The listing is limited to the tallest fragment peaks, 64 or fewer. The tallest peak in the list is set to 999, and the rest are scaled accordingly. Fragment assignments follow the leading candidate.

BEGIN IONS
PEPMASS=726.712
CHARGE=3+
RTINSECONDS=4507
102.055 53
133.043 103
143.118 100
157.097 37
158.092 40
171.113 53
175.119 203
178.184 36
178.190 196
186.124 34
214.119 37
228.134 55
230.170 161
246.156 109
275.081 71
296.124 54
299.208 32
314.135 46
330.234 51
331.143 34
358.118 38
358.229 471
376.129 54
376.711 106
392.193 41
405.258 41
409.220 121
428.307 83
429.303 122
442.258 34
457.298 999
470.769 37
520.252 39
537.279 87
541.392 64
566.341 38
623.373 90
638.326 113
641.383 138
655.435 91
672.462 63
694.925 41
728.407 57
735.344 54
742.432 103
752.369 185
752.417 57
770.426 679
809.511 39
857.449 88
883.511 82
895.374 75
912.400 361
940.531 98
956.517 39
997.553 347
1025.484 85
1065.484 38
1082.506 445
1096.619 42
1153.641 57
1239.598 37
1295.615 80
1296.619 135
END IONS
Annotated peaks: {"y(1)": 175.119, "y(2)": 246.156, "y(3)": 409.220, "y(4)": 537.279, "y(5)": 638.326, "y(6)": 752.369, "y(7)": 912.400, "y(8)": 1025.484, "y(9)": 1082.506, "y(12)": 1295.615, "b(1)": 358.229, "b(2)": 457.298, "b(4)": 641.383, "b(5)": 770.426, "b(6)": 883.511, "b(7)": 940.531, "b(8)": 997.553, "b(9)": 1096.619, "b(10)": 1153.641, "y(1)-NH3": 158.092, "y(3)-NH3": 392.193, "y(4)-NH3": 520.252, "y(6)-NH3": 735.344, "y(7)-NH3": 895.374, "y(9)-NH3": 1065.484, "b(4)-H2O": 623.373, "b(5)-H2O": 752.417, "a(1)": 330.234, "a(2)": 429.303, "a(5)": 742.432, "LG-CO internal": 143.118, "GV internal": 157.097, "LG internal": 171.113, "GGV internal": 214.119, "LGG internal": 228.134, "C[+57.0215]N internal": 275.081, "PSE-H2O internal": 296.124, "PSE internal": 314.135, "GLC[+57.0215] internal": 331.143, "C[+57.0215]NT-H2O internal": 358.118, "C[+57.0215]NT internal": 376.129, "imm(E)": 102.055, "imm(C(cam))": 133.043, "intact tag": 230.170}
Rank 1: [+229.1629]-QVPSELGGVGLC[+57.0215]NTQYAR
Match confidence: 99%
Other possibilities: none
Monoisotopic mass: 2177.1102 Da; Bond coverage: 16 of 17; Termini: one end was not made by the enzyme; Order not shown by the fragments: P3-S4

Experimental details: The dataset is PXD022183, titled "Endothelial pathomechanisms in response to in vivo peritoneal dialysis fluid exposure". Taxonomy: Homo sapiens. Digestion enzyme: trypsin. Peptides were fragmented with HCD and the spectra were recorded on Q Exactive.